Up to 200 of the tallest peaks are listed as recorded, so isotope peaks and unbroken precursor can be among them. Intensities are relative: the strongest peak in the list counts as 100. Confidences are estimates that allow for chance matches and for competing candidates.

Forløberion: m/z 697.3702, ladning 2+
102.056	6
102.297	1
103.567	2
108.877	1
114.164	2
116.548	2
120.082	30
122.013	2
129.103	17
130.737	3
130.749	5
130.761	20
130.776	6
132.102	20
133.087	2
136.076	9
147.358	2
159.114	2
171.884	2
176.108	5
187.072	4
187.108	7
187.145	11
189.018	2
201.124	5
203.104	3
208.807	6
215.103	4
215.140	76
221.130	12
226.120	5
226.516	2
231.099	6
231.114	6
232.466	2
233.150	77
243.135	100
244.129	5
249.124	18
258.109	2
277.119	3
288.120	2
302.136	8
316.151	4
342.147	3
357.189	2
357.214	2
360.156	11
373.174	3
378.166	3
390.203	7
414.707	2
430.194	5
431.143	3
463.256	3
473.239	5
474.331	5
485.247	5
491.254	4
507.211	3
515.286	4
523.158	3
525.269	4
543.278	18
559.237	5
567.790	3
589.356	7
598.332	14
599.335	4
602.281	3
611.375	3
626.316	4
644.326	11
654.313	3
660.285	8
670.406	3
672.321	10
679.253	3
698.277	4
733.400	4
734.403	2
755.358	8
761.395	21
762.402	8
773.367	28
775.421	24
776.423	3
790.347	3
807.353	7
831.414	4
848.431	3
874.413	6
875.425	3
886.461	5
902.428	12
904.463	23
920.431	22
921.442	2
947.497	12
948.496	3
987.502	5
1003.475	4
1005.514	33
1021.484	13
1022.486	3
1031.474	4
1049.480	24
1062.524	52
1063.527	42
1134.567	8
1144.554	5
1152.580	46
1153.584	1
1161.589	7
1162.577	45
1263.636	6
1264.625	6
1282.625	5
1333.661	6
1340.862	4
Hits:
* REAQLYSVDVTL 0.99
Molecular formula: C61H100N16O21
Monoisotopic mass: 1392.7249 Da
Precursor mass error: +0.7 ppm
Explained intensity: 32%
Cleavages seen: 9 of 11
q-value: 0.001
Species: Homo sapiens
Neutral mass: 1392.726 Da
Stretches of unproven order: R1-A3
Annotation:
233.150 → y2
215.140 → y2-H2O
1062.524 → b9
1063.527 → b9 iso1
761.395 → b6
132.102 → y1
598.332 → b5
947.497 → b8
136.076 → imm. Y
302.136 → int. SVD
762.402 → b6 iso1
1161.589 → b10
102.056 → imm. E
485.247 → b4
599.335 → b5 iso1
733.400 → a6
316.151 → int. DVT
848.431 → b7
948.496 → b8 iso1
463.256 → int. LYSV
357.189 → b3
734.403 → a6 iso1

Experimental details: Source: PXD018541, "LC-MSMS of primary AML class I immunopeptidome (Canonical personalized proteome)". organism=Homo sapiens. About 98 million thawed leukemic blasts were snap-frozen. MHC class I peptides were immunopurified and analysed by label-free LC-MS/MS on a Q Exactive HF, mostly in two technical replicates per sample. Conditions of this sample: material: leukemic blasts; clinical group: acute myeloid leukemia; extract: MHC class I peptides. Undigested sample; no protease applied. The spectra were recorded on Q Exactive HF.